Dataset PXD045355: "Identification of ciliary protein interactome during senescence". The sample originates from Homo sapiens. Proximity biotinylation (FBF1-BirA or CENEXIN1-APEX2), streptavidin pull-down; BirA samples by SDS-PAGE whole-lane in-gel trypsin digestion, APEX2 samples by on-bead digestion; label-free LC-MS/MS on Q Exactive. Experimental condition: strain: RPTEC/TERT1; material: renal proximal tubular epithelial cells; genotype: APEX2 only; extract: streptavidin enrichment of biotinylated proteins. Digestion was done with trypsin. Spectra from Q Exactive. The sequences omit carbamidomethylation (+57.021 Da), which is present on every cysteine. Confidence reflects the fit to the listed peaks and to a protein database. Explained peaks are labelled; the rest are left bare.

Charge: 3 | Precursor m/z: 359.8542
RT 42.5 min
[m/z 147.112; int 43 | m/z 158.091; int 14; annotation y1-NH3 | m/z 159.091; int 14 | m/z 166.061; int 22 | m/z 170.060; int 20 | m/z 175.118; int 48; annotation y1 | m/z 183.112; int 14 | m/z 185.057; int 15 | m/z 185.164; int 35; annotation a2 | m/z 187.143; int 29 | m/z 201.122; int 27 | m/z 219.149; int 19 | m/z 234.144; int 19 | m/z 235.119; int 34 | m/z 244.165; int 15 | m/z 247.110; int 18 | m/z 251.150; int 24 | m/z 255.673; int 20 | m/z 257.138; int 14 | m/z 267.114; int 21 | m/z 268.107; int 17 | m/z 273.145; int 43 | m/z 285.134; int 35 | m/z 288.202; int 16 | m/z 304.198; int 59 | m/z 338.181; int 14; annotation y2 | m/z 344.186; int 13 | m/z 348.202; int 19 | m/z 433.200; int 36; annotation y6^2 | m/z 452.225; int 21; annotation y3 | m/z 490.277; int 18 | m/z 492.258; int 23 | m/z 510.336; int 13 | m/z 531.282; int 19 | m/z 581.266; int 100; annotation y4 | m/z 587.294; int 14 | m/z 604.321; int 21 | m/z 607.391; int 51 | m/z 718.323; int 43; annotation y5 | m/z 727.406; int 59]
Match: LVFHENYR (near certain)
Mods: none
Molecular formula: C50H72N14O13
Precursor mass error: +0.4 ppm
Backbone bonds with an ion: 6 of 7
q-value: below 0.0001
From protein: 3'-5' exoribonuclease HELZ2 (HELZ2, Q9BYK8)
Residues: 984-991
Order not fixed by the main ion series: L1-V2